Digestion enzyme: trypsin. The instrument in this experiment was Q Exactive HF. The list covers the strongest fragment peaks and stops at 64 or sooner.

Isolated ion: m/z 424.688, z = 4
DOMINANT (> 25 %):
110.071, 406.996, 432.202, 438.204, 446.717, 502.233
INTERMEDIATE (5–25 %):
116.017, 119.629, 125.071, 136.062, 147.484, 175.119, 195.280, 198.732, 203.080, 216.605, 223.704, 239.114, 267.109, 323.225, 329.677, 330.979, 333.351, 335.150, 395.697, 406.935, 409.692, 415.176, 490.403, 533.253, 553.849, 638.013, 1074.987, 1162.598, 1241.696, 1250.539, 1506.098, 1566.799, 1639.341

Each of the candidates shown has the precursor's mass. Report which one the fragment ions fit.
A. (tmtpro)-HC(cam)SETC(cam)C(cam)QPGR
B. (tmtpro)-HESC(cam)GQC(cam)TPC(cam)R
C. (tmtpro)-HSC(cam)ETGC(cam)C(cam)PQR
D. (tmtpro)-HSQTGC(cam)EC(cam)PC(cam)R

B, (tmtpro)-HESC(cam)GQC(cam)TPC(cam)R. Matched ions (b and y): 2 for A, 9 for B, 2 for C and 4 for D.

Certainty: 0.99
Annotated peaks:
- 110.071: immonium H
- 175.119: y1
- 216.605: y3^2
- 329.677: b3^2
- 335.150: y2
- 409.692: b4^2
- 415.176: y3-NH3
- 432.202: y3
- 438.204: b5^2
- 502.233: b6^2
- 533.253: y4